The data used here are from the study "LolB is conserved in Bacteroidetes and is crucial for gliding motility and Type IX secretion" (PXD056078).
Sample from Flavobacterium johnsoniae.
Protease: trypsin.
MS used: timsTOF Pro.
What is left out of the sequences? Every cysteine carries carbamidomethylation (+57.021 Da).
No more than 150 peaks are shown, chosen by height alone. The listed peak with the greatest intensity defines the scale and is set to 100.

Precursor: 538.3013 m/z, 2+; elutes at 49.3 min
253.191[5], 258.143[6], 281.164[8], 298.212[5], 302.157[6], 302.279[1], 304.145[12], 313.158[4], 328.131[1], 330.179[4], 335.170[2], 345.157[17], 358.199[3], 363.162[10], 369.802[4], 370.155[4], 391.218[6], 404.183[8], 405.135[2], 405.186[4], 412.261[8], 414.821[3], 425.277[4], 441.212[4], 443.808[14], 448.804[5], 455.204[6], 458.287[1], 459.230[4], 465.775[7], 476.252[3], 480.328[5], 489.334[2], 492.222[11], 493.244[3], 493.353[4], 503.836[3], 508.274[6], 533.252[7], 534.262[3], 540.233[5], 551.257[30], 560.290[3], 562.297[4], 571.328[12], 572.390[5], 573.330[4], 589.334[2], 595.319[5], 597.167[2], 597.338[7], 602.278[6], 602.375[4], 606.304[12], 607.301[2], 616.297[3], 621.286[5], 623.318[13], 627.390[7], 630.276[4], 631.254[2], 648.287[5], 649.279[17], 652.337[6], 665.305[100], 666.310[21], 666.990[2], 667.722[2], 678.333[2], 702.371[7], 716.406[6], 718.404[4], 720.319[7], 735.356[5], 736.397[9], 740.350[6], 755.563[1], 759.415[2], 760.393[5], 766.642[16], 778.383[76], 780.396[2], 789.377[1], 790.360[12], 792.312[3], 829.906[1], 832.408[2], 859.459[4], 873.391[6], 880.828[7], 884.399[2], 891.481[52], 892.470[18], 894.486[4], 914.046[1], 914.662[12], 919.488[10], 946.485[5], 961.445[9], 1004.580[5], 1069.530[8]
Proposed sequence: AILINFTFH
How sure: 0.95
Competing matches: none found
Mods: none; Chemical formula: C53H78N12O12; Precursor mass error: +1.7 ppm; Precursor neutral mass: 1074.588 Da; Residues the ladder does not order: A1-I2, F6-H9
Identified fragments: 298.212 b3+; 476.252 INFT internal; 533.252 y4-H2O+; 551.257 y4+; 648.287 y5-NH3+; 665.305 y5+; 666.310 y5+ isotope; 778.383 y6+; 891.481 y7+